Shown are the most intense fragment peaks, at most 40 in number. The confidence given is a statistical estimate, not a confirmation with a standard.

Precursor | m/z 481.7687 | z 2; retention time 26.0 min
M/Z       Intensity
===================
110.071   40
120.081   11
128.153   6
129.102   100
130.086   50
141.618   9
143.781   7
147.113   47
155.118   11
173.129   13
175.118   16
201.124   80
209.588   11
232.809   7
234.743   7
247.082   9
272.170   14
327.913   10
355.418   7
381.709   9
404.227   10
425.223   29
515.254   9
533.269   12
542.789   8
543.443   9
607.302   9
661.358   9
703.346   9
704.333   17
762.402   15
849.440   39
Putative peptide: ISTKEWAK
Confidence: high
Share of listed intensity explained: 66%
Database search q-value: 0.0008
Protein: SUMO-activating enzyme subunit 2 (UBA2, Q9UBT2)
Residues: 238-245
Taxon: Homo sapiens
Observed mass: 961.523 Da
Order not fixed by the main ion series: W6-A7
Ion assignments: {"129.102": "y1-H2O", "130.086": "y1-NH3", "147.113": "y1", "173.129": "a2", "201.124": "b2", "381.709": "y6²⁺", "404.227": "y3", "425.223": "y7²⁺", "515.254": "y4-H2O", "533.269": "y4", "661.358": "y5", "762.402": "y6", "849.440": "y7"}

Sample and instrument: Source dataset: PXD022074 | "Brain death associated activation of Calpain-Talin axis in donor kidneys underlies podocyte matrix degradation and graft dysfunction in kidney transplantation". Source species: Homo sapiens. Recorded for this sample: run type: fraction series; material: kidney cortex biopsy, pooled; fraction: gel slice 09. The sample was digested using trypsin. Measured on Q Exactive HF.